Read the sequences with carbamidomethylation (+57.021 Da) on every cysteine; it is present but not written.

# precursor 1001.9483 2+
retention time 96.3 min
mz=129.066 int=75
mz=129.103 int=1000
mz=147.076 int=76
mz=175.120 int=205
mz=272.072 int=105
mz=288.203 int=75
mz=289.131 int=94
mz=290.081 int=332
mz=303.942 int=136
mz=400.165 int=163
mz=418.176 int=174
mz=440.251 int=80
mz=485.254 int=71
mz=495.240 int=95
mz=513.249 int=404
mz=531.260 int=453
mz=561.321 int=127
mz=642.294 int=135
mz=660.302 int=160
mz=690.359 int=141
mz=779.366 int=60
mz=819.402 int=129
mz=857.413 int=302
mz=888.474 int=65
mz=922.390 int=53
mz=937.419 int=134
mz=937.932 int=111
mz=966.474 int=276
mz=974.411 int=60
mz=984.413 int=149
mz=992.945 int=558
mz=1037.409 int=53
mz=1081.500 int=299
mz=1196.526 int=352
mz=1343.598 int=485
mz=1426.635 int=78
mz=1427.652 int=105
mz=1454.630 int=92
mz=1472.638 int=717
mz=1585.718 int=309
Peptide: ECKIEFDDFEECLLR
Est. probability: 0.99
Elemental formula: C86H131N21O30S2 | Monoisotopic mass: 2001.8812 Da | Intensity explained: 74% | Backbone bonds with an ion: 13 of 14 | From protein: NADH dehydrogenase [ubiquinone] iron-sulfur protein 5 (Ndufs5, Q99LY9) | Position in protein: 55-69 | Protein's organism: Mus musculus | Order not fixed by the main ion series: C12-L13
Fragment matches: 1472.64 y11, 992.95 prec-18^2, 1343.60 y10, 531.26 b4, 513.25 b4-18, 1196.53 y9, 290.08 b2, 1585.72 y12, 857.41 y13^2, 1081.50 y8, 966.47 y7, 175.12 y1, 418.18 b3, 400.17 b3-18, 660.30 b5, 690.36 y5, 642.29 b5-18, 937.42 y14^2, 819.40 y6, 561.32 y4, 272.07 b2-18, 289.13 internal CK, 1454.63 y11-18, 288.20 y2, 922.39 b7

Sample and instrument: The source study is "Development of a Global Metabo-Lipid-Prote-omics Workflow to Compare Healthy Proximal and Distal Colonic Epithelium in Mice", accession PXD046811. The sample was obtained from Mus musculus. The sample: genotype: wild type; health: healthy. For digestion, trypsin was used. For these measurements the instrument was Q Exactive HF-X and fragmentation was done by HCD.